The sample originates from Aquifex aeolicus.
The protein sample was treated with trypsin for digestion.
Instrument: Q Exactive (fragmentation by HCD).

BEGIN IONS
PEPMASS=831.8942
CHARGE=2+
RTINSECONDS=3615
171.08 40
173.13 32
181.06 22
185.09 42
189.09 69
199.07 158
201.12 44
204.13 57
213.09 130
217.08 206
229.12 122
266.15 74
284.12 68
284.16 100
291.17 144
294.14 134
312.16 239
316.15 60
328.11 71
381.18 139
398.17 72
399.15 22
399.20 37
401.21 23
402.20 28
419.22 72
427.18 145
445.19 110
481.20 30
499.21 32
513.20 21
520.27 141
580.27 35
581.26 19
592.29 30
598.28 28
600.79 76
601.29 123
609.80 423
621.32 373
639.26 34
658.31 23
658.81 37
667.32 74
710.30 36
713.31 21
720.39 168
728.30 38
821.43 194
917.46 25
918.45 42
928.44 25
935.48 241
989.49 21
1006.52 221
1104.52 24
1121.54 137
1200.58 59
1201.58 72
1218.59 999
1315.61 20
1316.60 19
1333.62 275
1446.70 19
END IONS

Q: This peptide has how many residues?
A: Number of residues: 16.

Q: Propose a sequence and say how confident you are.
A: {"ESIDPDANTVTTQSGK": "99%"}

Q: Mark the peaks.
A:
1218.59: y(12)
609.80: y(12)^2+
621.32: y(6)
1333.62: y(13)
935.48: y(9)
312.16: b(3)-H2O
1006.52: y(10)
217.08: b(2)
821.43: y(8)
720.39: y(7)
199.07: b(2)-H2O
427.18: b(4)-H2O
291.17: y(3)
520.27: y(5)
1121.54: y(11)
213.09: internal DP
601.29: y(12)-NH3^2+
229.12: internal ID
445.19: b(4)
600.79: y(12)-H2O^2+
667.32: y(13)^2+
419.22: y(4)
1201.58: y(12)-NH3
398.17: internal PDAN
328.11: internal DPD
189.09: a(2)
284.12: internal PDA
316.15: internal SID
1200.58: y(12)-H2O
204.13: y(2)
201.12: internal SI
918.45: y(9)-NH3
185.09: internal DP-CO
728.30: b(7)
658.81: y(13)-NH3^2+
710.30: b(7)-H2O
639.26: b(6)-H2O
173.13: internal SI-CO
499.21: internal PDANT
598.28: internal PDANTV
402.20: y(4)-NH3
917.46: y(9)-H2O
1104.52: y(11)-NH3
658.31: y(13)-H2O^2+
401.21: y(4)-H2O
399.15: internal DPDA
989.49: y(10)-NH3
1315.61: y(13)-H2O
1446.70: y(14)
1316.60: y(13)-NH3